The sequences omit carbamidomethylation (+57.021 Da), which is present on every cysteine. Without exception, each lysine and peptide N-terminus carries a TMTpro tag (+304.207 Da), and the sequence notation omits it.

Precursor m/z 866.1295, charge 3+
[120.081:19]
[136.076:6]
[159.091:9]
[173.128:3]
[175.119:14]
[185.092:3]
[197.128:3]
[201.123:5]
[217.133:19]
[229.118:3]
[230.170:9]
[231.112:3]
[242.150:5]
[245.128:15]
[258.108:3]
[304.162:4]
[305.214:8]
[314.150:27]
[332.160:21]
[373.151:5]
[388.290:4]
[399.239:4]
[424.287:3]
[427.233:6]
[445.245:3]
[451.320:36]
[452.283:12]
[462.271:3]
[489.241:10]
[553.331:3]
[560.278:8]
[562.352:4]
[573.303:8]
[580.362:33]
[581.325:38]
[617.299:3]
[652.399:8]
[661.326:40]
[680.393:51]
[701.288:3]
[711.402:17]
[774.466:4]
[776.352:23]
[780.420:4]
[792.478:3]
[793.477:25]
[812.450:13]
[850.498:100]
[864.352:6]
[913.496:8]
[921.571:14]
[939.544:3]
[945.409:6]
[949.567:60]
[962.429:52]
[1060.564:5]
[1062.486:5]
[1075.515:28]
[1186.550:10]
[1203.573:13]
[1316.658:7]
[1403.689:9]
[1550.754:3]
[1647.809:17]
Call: FEVLGVPFSLQLWDTAGQER
Confidence: confident
Calculated mass: 2595.3658 Da; Mass error: +0.3 ppm; Share of listed intensity explained: 79%; Cleavages seen: 18 of 19; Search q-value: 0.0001; Observed mass: 2595.367 Da
Explained peaks:
m/z 120.08: imm. F
m/z 159.09: imm. W
m/z 173.13: int(SL-CO)
m/z 175.12: y(1)
m/z 197.13: int(VP)
m/z 201.12: int(SL)
m/z 217.13: int(PF-CO)
m/z 229.12: int(EV)
m/z 242.15: int(LQ)
m/z 245.13: int(PF)
m/z 258.11: int(QE)
m/z 304.16: y(2)
m/z 305.21: tag ion
m/z 314.15: int(PFS-H2O)
m/z 332.16: int(PFS)
m/z 424.29: a(1)
m/z 445.25: int(PFSL)
m/z 452.28: b(1)
m/z 489.24: y(4)
m/z 553.33: a(2)
m/z 560.28: y(5)
m/z 573.30: int(PFSLQ)
m/z 581.33: b(2)
m/z 652.40: a(3)
m/z 661.33: y(6)
m/z 680.39: b(3)
m/z 776.35: y(7)
m/z 793.48: b(4)
m/z 850.50: b(5)
m/z 921.57: a(6)
m/z 945.41: y(8)-NH3
m/z 949.57: b(6)
m/z 962.43: y(8)
m/z 1075.52: y(9)
m/z 1186.55: y(10)-NH3
m/z 1203.57: y(10)
m/z 1316.66: y(11)
m/z 1403.69: y(12)
m/z 1550.75: y(13)
m/z 1647.81: y(14)

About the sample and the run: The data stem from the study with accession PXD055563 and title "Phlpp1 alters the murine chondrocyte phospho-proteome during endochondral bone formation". Taxonomy: Mus musculus. Conditions of this sample: material: chondrocytes; extract: total protein (unenriched); fraction: 08. For digestion, trypsin was used. Mass spectrometer: Orbitrap Fusion Lumos.